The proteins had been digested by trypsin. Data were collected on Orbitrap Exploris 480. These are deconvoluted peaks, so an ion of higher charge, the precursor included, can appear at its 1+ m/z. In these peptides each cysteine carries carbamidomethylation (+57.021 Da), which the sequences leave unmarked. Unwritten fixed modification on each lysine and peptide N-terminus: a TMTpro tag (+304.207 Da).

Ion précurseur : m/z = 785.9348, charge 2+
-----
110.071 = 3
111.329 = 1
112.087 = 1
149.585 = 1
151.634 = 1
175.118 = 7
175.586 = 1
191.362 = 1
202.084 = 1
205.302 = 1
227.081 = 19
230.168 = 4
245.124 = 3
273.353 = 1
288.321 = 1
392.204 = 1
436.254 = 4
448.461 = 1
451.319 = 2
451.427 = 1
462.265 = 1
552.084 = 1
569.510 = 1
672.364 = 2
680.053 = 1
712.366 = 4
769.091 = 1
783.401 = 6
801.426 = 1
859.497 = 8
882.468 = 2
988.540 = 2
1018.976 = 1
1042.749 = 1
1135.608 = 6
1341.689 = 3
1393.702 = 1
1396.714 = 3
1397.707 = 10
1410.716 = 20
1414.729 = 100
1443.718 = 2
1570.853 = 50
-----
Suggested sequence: MFEAVNLTVSR - 99%
Chemical formula: C63[13C]7H116N16[15N]2O20S
Theoretical neutral mass: 1569.8510 Da
Precursor mass error: +2.6 ppm
Cleavages seen: 7 of 10
Order taken from the database: N6-L7, T8-S10
Ions assigned:
| m/z | ion |
|---|---|
| 112.087 | imm(R-NH3) |
| 175.118 | y1 |
| 245.124 | y2-NH3 |
| 436.254 | b1 |
| 462.265 | y4 |
| 672.364 | y6-NH3 |
| 712.366 | b3 |
| 783.401 | b4 |
| 859.497 | y8 |
| 882.468 | b5 |
| 988.540 | y9 |
| 1135.608 | y10 |
| 1570.853 | p |